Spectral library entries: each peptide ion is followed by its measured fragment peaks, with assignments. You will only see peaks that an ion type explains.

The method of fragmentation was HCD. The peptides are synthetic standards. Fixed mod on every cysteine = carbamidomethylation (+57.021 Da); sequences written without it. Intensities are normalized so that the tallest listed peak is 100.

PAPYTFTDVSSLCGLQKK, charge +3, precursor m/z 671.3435
- 120.081,10 <F immonium>
- 129.102,11 <y1-H2O>
- 130.086,3 <y1-NH3>
- 133.043,4 <C(cam) immonium>
- 136.076,6 <Y immonium>
- 141.102,38 <a2>
- 147.113,8 <y1>
- 169.097,34 <b2>
- 173.129,3 <int(SL-CO)>
- 201.123,3 <int(SL)>
- 221.128,3 <int(TF-CO)>
- 233.128,20 <int(PY-CO)>
- 249.123,3 <int(TF)>
- 261.123,15 <int(PY)>
- 275.207,4 <y2>
- 344.160,3 <int(PYT-H2O)>
- 362.169,8 <int(PYT)>
- 367.205,3 <y6(2+)>
- 403.266,4 <y3>
- 465.200,2 <int(TFTD)>
- 467.266,4 <y8(2+)>
- 510.776,6 <y9(2+)>
- 530.264,3 <b5>
- 560.309,6 <y10(2+)>
- 573.374,9 <y5>
- 609.309,21 <y11-NH3(2+)>
- 615.313,76 <y16(3+)>
- 617.826,3 <y11(2+)>
- 638.995,5 <y17(3+)>
- 639.330,8 <y17(3+) iso1>
- 659.326,4 <b6-H2O>
- 665.334,4 <parent-H2O(3+)>
- 668.350,10 <y12(2+)>
- 677.331,2 <b6>
- 725.316,8 <int(PYTFTD)>
- 733.402,17 <y6>
- 741.884,15 <y13(2+)>
- 783.406,5 <y14-H2O(2+)>
- 783.898,3 <y14-NH3(2+)>
- 792.408,53 <y14(2+)>
- 846.495,7 <y7>
- 864.941,4 <y15-H2O(2+)>
- 865.426,4 <y15-NH3(2+)>
- 873.942,24 <y15(2+)>
- 893.409,8 <b8>
- 913.461,10 <y16-H2O(2+)>
- 922.467,100 <y16(2+)>
- 933.520,11 <y8>
- 948.971,3 <y17-H2O(2+)>
- 957.987,11 <y17(2+)>
- 1020.550,22 <y9>
- 1119.618,6 <y10>
- 1234.635,6 <y11>
- 1335.688,6 <y12>
- 1482.759,3 <y13>
- 1583.812,3 <y14>
Confidence: very high

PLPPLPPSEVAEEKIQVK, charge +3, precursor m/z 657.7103
- 129.102,20 <y1-H2O>
- 130.086,7 <y1-NH3>
- 147.113,11 <y1>
- 167.117,2 <int(PP-CO)>
- 171.113,2 <int(VA)>
- 173.092,2 <int(AE-CO)>
- 183.149,49 <a2>
- 195.113,7 <int(PP)>
- 201.087,3 <int(AE)>
- 211.144,27 <b2>
- 228.134,2 <int(QV)>
- 240.134,4 <int(EK-H2O)>
- 242.150,3 <int(IQ)>
- 246.181,7 <y2>
- 258.145,2 <int(EK)>
- 308.196,18 <b3>
- 341.219,2 <int(IQV)>
- 356.231,4 <y3-H2O>
- 357.213,5 <y3-NH3>
- 363.728,4 <y6-H2O(2+)>
- 372.736,2 <y6(2+)>
- 374.239,6 <y3>
- 405.250,5 <b4>
- 411.186,5 <int(PPSE)>
- 428.252,4 <y7-H2O(2+)>
- 469.313,2 <y4-H2O>
- 472.774,7 <y8(2+)>
- 487.324,9 <y4>
- 510.256,3 <int(PPSEV)>
- 518.334,3 <b5>
- 522.308,4 <y9(2+)>
- 555.317,3 <y15(3+)>
- 581.297,2 <int(PPSEVA)>
- 587.664,45 <y16(3+)>
- 615.422,7 <y5>
- 630.341,2 <y11(2+)>
- 678.872,12 <y12(2+)>
- 718.891,6 <y13-NH3(2+)>
- 727.398,100 <y13(2+)>
- 744.463,9 <y6>
- 783.937,3 <y14(2+)>
- 832.471,5 <y15(2+)>
- 872.473,3 <y16-NH3(2+)>
- 873.507,11 <y7>
- 880.992,22 <y16(2+)>
- 944.543,14 <y8>
- 1356.740,5 <y12>
- 1453.787,5 <y13>
Confidence: very high

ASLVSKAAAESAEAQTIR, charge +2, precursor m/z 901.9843
- 159.077,2 <b2>
- 175.118,13 <y1>
- 187.107,3 <int(VS)>
- 201.124,2 <int(SL)>
- 216.134,21 <int(SK)>
- 254.150,57 <b3-H2O>
- 272.160,32 <b3>
- 282.182,2 <int(SLV-H2O)>
- 288.205,3 <y2>
- 297.192,2 <int(VSK-H2O)>
- 300.193,3 <int(SLV)>
- 315.203,6 <int(VSK)>
- 343.159,2 <int(AAAE)>
- 343.235,17 <a4>
- 358.210,3 <int(SKAA)>
- 371.229,24 <b4>
- 389.251,6 <y3>
- 430.263,2 <a5>
- 440.252,7 <b5-H2O>
- 458.261,12 <b5>
- 517.308,5 <y4>
- 568.347,3 <b6-H2O>
- 586.352,8 <b6>
- 588.346,16 <y5>
- 629.394,3 <a7>
- 639.381,17 <b7-H2O>
- 657.392,34 <b7>
- 673.358,16 <y13(2+)>
- 710.421,3 <b8-H2O>
- 716.871,26 <y14(2+)>
- 717.379,27 <y14(2+) iso1>
- 728.428,22 <b8>
- 766.410,9 <y15(2+)>
- 766.906,10 <y15(2+) iso1>
- 788.432,11 <y7>
- 799.467,8 <b9>
- 822.940,6 <y16(2+)>
- 866.467,3 <y17(2+)>
- 875.458,32 <y8>
- 892.976,17 <parent-H2O(2+)>
- 893.477,23 <parent-NH3(2+)>
- 928.518,7 <b10>
- 1004.498,35 <y9>
- 1015.542,3 <b11>
- 1075.538,61 <y10>
- 1146.574,78 <y11>
- 1199.609,2 <y12-H2O>
- 1200.595,2 <y12-NH3>
- 1215.617,2 <b13>
- 1217.610,100 <y12>
- 1286.656,2 <b14>
- 1345.703,20 <y13>
- 1414.701,4 <b15>
- 1415.727,3 <y14-NH3>
- 1432.738,45 <y14>
- 1531.794,4 <y15>
- 1628.842,3 <b17>
Confidence: very high

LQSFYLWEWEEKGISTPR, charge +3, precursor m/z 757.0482
- 120.081,56 <F immonium>
- 136.076,97 <Y immonium>
- 159.092,51 <W immonium>
- 171.113,11 <int(GI)>
- 175.119,31 <y1>
- 201.123,13 <int(IS)>
- 207.111,32 <int(SF-CO)>
- 216.099,13 <int(QS)>
- 225.123,43 <b2-NH3>
- 235.106,38 <int(SF)>
- 242.149,89 <b2>
- 249.159,21 <int(YL-CO)>
- 255.146,15 <y2-NH3>
- 272.172,42 <y2>
- 277.153,12 <int(YL)>
- 283.143,11 <int(FY-CO)>
- 300.171,9 <int(LW)>
- 311.138,14 <int(FY)>
- 311.172,11 <b3-H2O>
- 316.129,27 <int(WE)>
- 329.182,26 <b3>
- 373.218,12 <y3>
- 379.729,13 <y7(2+)>
- 398.169,77 <int(SFY)>
- 460.253,37 <y4>
- 502.210,10 <int(WEW)>
- 511.252,13 <int(SFYL)>
- 573.338,8 <y5>
- 593.300,9 <y10-NH3(2+)>
- 601.812,22 <y10(2+)>
- 630.358,84 <y6>
- 657.320,13 <y11-H2O(2+)>
- 666.329,24 <y11(2+)>
- 750.858,12 <y12-NH3(2+)>
- 815.914,32 <y13(2+)>
- 816.415,38 <y13(2+) iso1>
- 887.493,50 <y8>
- 897.446,27 <y14(2+)>
- 1005.989,12 <y16-NH3(2+)>
- 1014.493,24 <y16(2+)>
- 1014.997,44 <y16(2+) iso1>
- 1016.539,69 <y9>
- 1202.611,100 <y10>
- 1313.655,13 <y11-H2O>
- 1314.644,17 <y11-NH3>
- 1331.660,73 <y11>
- 1517.719,49 <y12>
Confidence: very high

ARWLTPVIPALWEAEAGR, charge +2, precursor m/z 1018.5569
- 112.087,8 <R-NH3 immonium>
- 141.102,7 <int(PA-CO)>
- 158.092,23 <y1-NH3>
- 159.092,57 <W immonium>
- 169.096,25 <int(PA)>
- 169.133,13 <int(PV-CO)>
- 173.091,7 <int(EA-CO)>
- 175.119,55 <y1>
- 197.129,27 <int(PV)>
- 201.086,6 <int(EA)>
- 211.119,100 <b2-NH3>
- 215.113,10 <y2-NH3>
- 215.137,7 <int(LT)>
- 228.146,42 <b2>
- 232.139,9 <y2>
- 272.174,19 <int(WL-CO)>
- 282.181,23 <int(IPA)>
- 286.150,14 <y3-NH3>
- 298.174,9 <int(TPV)>
- 300.171,14 <int(WL)>
- 303.178,45 <y3>
- 316.128,8 <int(WE)>
- 397.198,49 <b3-NH3>
- 401.219,7 <int(WLT)>
- 414.226,9 <b3>
- 503.257,47 <y5>
- 510.281,12 <b4-NH3>
- 517.810,7 <b9(2+)>
- 597.300,16 <int(PALWE)>
- 600.361,11 <a5>
- 610.336,7 <b5-H2O>
- 611.332,10 <b5-NH3>
- 628.356,13 <b5>
- 632.304,7 <y6>
- 796.477,13 <a7>
- 818.378,8 <y7>
- 824.476,16 <b7>
- 909.571,42 <a8>
- 937.563,41 <b8>
- 1002.504,7 <y9>
- 1009.547,13 <parent-H2O(2+)>
- 1082.541,10 <y10-NH3>
- 1099.552,82 <y10>
- 1105.648,13 <b10>
- 1190.745,18 <a11>
- 1212.635,15 <y11>
- 1218.731,20 <b11>
- 1311.717,7 <y12>
- 1408.757,91 <y13>
- 1505.863,13 <a13>
- 1509.790,26 <y14>
- 1533.833,12 <b13>
- 1622.883,12 <y15>
- 1808.984,18 <y16>
Confidence: very high

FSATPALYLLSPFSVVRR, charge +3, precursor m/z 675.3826
- 120.081,21 <F immonium>
- 145.097,1 <int(AT-CO)>
- 169.097,1 <int(PA)>
- 173.092,2 <int(AT)>
- 175.119,2 <y1>
- 207.113,12 <a2>
- 217.097,8 <b2-H2O>
- 235.107,10 <b2>
- 242.113,2 <int(SAT-H2O)>
- 260.122,2 <int(SAT)>
- 282.181,2 <int(PAL)>
- 288.134,12 <b3-H2O>
- 306.145,3 <b3>
- 379.197,2 <a4>
- 389.182,5 <b4-H2O>
- 407.192,6 <b4>
- 474.275,2 <y8(2+)>
- 530.815,2 <y9(2+)>
- 573.668,1 <y15(3+)>
- 574.004,2 <y15(3+) iso1>
- 587.358,3 <y10(2+)>
- 668.890,9 <y11(2+)>
- 669.387,10 <y11(2+) iso1>
- 669.712,7 <parent-NH3(3+)>
- 725.432,6 <y12(2+)>
- 760.951,6 <y13(2+)>
- 800.970,2 <y14-NH3(2+)>
- 809.478,100 <y14(2+)>
- 843.478,1 <y7-NH3>
- 860.002,15 <y15(2+)>
- 886.514,3 <y16-H2O(2+)>
- 895.520,31 <y16(2+)>
- 930.030,3 <y17-H2O(2+)>
- 930.527,5 <y17-H2O(2+) iso1>
- 939.037,18 <y17(2+)>
Confidence: very high